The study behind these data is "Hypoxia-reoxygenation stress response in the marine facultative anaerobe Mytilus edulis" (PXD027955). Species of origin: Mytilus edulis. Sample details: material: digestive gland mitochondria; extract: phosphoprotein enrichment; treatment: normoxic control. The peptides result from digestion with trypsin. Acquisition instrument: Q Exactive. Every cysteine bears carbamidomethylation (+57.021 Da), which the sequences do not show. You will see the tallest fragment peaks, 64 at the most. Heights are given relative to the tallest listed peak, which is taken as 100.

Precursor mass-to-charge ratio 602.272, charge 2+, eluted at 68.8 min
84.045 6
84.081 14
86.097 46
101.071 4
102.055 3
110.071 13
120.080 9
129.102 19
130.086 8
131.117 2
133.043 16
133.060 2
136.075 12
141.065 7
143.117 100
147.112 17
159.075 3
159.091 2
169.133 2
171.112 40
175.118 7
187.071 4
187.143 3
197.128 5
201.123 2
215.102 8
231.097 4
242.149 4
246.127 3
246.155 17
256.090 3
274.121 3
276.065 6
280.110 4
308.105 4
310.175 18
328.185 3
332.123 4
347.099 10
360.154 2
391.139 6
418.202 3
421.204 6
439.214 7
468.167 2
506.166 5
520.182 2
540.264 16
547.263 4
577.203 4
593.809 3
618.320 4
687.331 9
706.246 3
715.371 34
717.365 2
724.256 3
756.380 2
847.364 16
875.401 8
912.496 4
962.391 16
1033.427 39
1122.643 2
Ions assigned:
| m/z | ion |
|---|---|
| 84.045 | imm. E-H2O |
| 84.081 | imm. K-NH3 |
| 102.055 | imm. E |
| 120.080 | imm. F |
| 129.102 | y1-H2O |
| 130.086 | y1-NH3 |
| 133.043 | imm. C(cam) |
| 136.075 | imm. Y |
| 143.117 | a2 |
| 147.112 | y1 |
| 159.075 | internal AD-CO |
| 171.112 | b2 |
| 187.071 | internal AD |
| 231.097 | internal TE |
| 242.149 | b3 |
| 276.065 | internal DC |
| 280.110 | internal CF-CO |
| 308.105 | internal CF |
| 310.175 | y2 |
| 347.099 | internal ADC |
| 421.204 | y3-H2O |
| 439.214 | y3 |
| 540.264 | y4 |
| 687.331 | y5 |
| 847.364 | y6 |
| 962.391 | y7 |
| 1033.427 | y8 |
Putative peptide: AVADCFTEYK 99%
Modifications: only the fixed ones | Calculated monoisotopic mass: 1202.5278 Da | Intensity explained: 65% | Bonds covered: 8 of 9 | Taxon: Mytilus edulis | Order not fixed by the main ion series: A1-V2